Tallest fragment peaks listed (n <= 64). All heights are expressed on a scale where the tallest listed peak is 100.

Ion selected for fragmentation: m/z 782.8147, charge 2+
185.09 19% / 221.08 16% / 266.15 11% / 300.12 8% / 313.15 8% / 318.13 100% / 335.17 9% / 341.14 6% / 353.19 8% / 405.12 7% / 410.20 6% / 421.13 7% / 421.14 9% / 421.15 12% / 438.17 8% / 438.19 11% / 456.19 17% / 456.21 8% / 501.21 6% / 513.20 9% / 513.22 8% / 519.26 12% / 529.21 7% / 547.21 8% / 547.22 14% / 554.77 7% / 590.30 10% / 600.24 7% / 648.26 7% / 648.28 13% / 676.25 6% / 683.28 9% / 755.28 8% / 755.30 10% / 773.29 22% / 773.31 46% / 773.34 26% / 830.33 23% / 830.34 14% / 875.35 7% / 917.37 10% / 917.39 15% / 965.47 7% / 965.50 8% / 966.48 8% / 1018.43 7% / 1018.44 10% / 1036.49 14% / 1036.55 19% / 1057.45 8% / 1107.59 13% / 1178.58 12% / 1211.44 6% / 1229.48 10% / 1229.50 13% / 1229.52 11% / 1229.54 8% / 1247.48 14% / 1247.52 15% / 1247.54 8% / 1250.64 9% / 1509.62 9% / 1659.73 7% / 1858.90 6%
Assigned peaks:
ion	m/z
y2+	221.08
y3+	318.13
y4+	421.14
y7+	676.25
y8+	773.31
y9+	830.33
y10+	917.37
y11+	1018.43
b5+	547.22
b6+	648.26
b11+	1057.45
b13+	1247.52
y3-H2O+	300.12
y8-H2O+	755.30
b5-H2O+	529.21
b13-H2O+	1229.48
int(PPA)	266.15
int(PPASC)	456.19
Proposed peptide: GTSDWTSGPPASCPSD
Confidence: 99%
Modifications: none | Precursor mass error: +0.1 ppm | Matched intensity: 41% | Protein match: Leukocyte surface antigen CD53 (CD53, P19397) | Organism: Homo sapiens | Order not shown by the fragments: G1-W5, P10-A11, S15-D16

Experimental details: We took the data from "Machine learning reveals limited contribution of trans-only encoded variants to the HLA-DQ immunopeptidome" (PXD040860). The sample was sourced from Homo sapiens. Conditions of this sample: run type: fraction series; strain: IHW09090; material: HLA-homozygous B lymphoblastoid cells; medium: RPMI with 15% fetal bovine serum and sodium pyruvate; extract: HLA-DQ-bound peptides (SPVL3 antibody affinity eluate); fraction: RP-HPLC fraction 19. Enzyme: none (no digestion step). Spectrometer: TripleTOF 5600.